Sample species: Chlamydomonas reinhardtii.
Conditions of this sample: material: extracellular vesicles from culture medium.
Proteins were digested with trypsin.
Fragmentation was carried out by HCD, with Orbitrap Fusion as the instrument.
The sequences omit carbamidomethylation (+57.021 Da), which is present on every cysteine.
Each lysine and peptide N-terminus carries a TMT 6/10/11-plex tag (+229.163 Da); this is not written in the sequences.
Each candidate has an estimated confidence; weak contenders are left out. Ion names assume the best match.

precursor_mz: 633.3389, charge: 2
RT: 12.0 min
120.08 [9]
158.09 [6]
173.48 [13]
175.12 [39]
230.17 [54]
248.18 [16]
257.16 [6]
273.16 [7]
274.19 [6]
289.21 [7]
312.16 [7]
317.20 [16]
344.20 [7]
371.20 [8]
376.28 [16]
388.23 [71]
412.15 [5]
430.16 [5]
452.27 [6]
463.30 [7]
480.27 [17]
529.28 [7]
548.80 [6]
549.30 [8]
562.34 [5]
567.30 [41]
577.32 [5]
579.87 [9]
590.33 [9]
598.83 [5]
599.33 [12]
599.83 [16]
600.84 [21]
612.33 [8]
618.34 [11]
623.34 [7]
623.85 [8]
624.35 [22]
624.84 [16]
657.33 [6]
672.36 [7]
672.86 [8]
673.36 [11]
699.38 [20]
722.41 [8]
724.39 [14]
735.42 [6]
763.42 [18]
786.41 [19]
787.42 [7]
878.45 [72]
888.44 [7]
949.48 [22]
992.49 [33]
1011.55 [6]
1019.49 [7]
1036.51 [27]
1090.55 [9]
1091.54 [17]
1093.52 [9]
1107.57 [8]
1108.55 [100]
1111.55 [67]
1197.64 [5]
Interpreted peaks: y1 +R = 175.12, y2 +V = 274.19, y3 +N = 388.23, y6 +PVD = 699.38, y7 +S = 786.41, y8 +Y = 949.48, b1 +S = 317.20, b2 +Y = 480.27, b3 +S = 567.30, b5 +PV = 763.42, b6 +D = 878.45, b7 +N = 992.49, y1-NH3 = 158.09, y2-NH3 = 257.16, y3-NH3 = 371.20, a1 = 289.21, a2 = 452.27, a5 = 735.42, int PVD = 312.16, cleaved tag = 230.17
First choice: SYSPVDNVR
Confidence: 0.99
Mods: only the fixed ones; Elemental formula: C52[13C]4H89N14[15N]O18; Calculated monoisotopic mass: 1264.6615 Da; Matched intensity: 45%; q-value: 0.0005; Protein: Prolyl endopeptidase (CHLRE_17g697650v5, A0A2K3CNQ9); Protein positions: 725-733; Taxon: Chlamydomonas reinhardtii; Measured neutral mass: 1264.663 Da; Order taken from the database: P4-V5